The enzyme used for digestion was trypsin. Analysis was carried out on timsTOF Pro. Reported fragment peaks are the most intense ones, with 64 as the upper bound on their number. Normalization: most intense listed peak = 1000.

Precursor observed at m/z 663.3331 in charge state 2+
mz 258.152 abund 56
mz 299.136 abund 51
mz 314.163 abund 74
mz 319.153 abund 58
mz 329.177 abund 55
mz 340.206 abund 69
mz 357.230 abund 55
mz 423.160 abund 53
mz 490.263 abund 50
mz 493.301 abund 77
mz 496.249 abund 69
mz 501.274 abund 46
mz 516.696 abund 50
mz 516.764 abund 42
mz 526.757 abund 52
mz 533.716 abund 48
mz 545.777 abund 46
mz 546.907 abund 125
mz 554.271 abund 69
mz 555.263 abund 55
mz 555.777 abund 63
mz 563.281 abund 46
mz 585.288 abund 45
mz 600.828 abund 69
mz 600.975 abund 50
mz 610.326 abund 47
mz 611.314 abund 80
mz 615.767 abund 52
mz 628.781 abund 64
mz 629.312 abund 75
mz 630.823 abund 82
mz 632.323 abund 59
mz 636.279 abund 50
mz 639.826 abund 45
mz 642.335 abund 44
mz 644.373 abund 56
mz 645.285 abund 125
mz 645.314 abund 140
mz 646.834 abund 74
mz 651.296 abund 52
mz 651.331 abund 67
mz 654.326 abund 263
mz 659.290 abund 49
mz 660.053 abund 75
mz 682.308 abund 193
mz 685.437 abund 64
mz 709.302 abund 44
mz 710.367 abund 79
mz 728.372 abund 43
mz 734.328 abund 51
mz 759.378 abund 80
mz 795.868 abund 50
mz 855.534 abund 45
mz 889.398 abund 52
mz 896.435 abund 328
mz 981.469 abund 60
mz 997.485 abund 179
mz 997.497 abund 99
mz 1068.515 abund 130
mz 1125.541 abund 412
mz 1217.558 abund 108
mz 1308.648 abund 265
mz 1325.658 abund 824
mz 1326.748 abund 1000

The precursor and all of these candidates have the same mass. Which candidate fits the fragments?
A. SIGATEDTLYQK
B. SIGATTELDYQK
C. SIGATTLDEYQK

Candidate C, SIGATTLDEYQK.

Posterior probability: 99%
Interpreted peaks:
ion	m/z
b4	329.177
y10-H2O++	554.271
y10++	563.281
y11-NH3++	611.314
b7	644.373
prec-H2O++	654.326
y5	682.308
b8	759.378
y7	896.435
y8	997.485
y9	1068.515
y10	1125.541
prec	1325.658